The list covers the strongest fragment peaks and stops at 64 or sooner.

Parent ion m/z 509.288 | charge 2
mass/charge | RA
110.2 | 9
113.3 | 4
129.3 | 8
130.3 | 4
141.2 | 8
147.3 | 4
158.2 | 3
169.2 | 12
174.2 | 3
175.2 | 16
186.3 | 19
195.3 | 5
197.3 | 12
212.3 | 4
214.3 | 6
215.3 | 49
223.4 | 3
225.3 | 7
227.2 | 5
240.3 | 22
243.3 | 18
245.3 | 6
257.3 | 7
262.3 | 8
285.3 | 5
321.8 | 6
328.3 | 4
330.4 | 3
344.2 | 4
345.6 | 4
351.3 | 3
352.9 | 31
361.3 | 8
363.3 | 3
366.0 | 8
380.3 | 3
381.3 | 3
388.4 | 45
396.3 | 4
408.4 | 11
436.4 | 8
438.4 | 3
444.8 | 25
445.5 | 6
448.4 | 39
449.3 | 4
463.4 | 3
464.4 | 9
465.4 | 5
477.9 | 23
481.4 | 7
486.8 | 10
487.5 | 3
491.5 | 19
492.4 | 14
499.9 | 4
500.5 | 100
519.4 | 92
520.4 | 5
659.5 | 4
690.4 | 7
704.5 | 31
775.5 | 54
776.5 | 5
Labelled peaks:
175.2	y1+
262.3	y2+
361.3	y3+
448.4	y4+
519.4	y5+
704.5	y6+
352.9	y6++
775.5	y7+
388.4	y7++
444.8	y8++
243.3	b2+
158.2	y1-NH3+
245.3	y2-NH3+
344.2	y3-NH3+
481.4	b4-H2O+
215.3	a2+
500.5	precursor-H2O++
449.3	y4+ isotope
520.4	y5+ isotope
776.5	y7+ isotope
Peptide call: ELAK(cam)ASVSR - probable
PTMs: carbamidomethylation on K4
Theoretical neutral mass: 1016.5615 Da
Bonds covered: 8 of 8

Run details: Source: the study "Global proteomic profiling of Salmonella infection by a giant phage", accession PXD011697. Conditions of this sample: organism: Salmonella enterica serovar Typhimurium; material: cells; medium: M9CA medium with glucose. The digestion used trypsin. Data acquired on Orbitrap Fusion Lumos. MS2 resolution: low (0.5 m/z tolerance).